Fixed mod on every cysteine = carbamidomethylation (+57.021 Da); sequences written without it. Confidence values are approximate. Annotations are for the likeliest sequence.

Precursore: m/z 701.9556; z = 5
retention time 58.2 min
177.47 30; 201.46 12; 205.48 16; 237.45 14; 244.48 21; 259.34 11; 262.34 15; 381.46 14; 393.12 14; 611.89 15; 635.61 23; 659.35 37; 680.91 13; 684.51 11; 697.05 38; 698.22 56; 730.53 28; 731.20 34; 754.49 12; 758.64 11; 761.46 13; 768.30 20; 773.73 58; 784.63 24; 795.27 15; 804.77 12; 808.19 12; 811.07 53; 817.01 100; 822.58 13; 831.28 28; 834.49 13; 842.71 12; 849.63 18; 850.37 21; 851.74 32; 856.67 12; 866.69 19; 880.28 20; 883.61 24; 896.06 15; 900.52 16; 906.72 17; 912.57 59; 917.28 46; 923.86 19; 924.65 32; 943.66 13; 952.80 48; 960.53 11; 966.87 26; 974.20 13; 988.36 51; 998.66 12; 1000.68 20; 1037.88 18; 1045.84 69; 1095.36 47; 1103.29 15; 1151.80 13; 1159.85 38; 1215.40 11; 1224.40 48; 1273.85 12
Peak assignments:
1045.84	y_19(2+)
912.57	y_25(3+)
773.73	y_21(3+)
988.36	y_18(2+)
1224.40	y_22(2+)
952.80	y_17(2+)
1095.36	y_20(2+)
917.28	y_16(2+)
1159.85	y_21(2+)
659.35	y_18(3+) or b_12(2+)
851.74	y_15(2+)
730.53	y_20(3+)
966.87	y_26(3+)
784.63	y_7
635.61	y_17(3+)
849.63	y_23(3+)
611.89	y_16(3+)
680.91	y_12(2+)
1273.85	y_23(2+)
998.66	y_9
960.53	b_9
Best hit: GFGFVTYSTVEEVDAAMNARPHKVDGRVVEPK [confident]
PTMs: none; Chemical formula: C155H241N43O48S; Error: -1.2 ppm; Share of listed intensity explained: 44%; Bond coverage: 14 of 31; Protein match: Heterogeneous nuclear ribonucleoprotein A1 isoform X1 (HNRNPA1, A0A6J0SUQ6); Position in protein: 69-100; Measured neutral mass: 3504.742 Da; Stretches of unproven order: G1-T6, S8-T9, N18-R20, P21-K23, V24-D25, G26-K32

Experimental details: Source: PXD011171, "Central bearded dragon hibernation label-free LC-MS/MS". The sample was obtained from Pogona vitticeps. Digest: trypsin. Instrument: Orbitrap Fusion Lumos. Fragments were measured at unit resolution, so match them within 0.5 m/z.